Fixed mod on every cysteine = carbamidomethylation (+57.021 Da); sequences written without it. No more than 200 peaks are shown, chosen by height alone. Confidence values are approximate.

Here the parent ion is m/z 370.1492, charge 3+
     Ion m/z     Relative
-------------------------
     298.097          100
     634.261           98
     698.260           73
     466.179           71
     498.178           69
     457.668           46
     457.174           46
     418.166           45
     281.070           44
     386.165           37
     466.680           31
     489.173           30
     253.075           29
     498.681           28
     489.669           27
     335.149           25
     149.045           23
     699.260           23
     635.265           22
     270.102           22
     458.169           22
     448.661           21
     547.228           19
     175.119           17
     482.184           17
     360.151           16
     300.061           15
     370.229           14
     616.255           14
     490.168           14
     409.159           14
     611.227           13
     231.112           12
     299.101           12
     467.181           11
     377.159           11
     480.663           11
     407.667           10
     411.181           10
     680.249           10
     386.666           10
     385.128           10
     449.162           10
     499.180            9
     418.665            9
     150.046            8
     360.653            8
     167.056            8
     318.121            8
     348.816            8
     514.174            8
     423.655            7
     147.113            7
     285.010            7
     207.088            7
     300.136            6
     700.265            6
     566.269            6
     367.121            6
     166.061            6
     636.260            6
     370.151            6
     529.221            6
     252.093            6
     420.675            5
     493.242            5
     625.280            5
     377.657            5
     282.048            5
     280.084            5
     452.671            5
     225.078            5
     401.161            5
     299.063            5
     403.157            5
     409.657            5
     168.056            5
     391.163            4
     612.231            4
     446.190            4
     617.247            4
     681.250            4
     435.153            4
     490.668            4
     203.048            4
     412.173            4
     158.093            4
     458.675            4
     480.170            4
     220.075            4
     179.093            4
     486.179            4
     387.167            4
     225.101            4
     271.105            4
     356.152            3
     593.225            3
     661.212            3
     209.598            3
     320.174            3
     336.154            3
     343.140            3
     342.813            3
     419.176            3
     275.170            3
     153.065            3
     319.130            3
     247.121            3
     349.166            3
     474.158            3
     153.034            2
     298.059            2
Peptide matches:
#1 LCHSEM(ox)CR: confident
Calculated mass: 1107.4260 Da
Explained intensity: 50%
Bond coverage: 7 of 7
Order taken from the database: none
Fragment assignments:
- 175.119: y1
- 335.149: y2
- 482.184: y3
- 611.227: y4
- 698.260: y5
- 418.166: y6++
- 498.178: y7++
- 411.181: b3
- 158.093: y1-NH3
- 318.121: y2-NH3
- 547.228: y4-CH4SO
- 634.261: y5-CH4SO
- 680.249: y5-H2O
- 386.165: y6-CH4SO++
- 409.159: y6-H2O++
- 466.179: y7-CH4SO++
- 489.173: y7-H2O++
- 348.816: precursor-CH4SO+++
- 370.151: precursor+++
- 367.121: internal CHS-H2O
- 385.128: internal CHS
- 514.174: internal CHSE
- 336.154: y2 13C
- 386.666: y6-CH4SO++ 13C
- 387.167: y6-CH4SO++ 13C2
- 409.657: y6-H2O++ 13C
- 418.665: y6++ 13C
- 466.680: y7-CH4SO++ 13C
- 467.181: y7-CH4SO++ 13C2
- 498.681: y7++ 13C
- 499.180: y7++ 13C2
- 612.231: y4 13C
- 635.265: y5-CH4SO 13C
- 681.250: y5-H2O 13C
- 699.260: y5 13C
- 700.265: y5 13C2

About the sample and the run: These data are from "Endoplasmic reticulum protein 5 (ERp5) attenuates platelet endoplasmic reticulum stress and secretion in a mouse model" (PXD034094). Organism of origin: Mus musculus. Sample conditions: genotype: wild type; material: platelet releasate; treatment: thrombin 0.5 U/ml; time: 5 min; sex: male. Digestion of the proteins employed trypsin. Instrument = Q Exactive HF; fragmentation = HCD.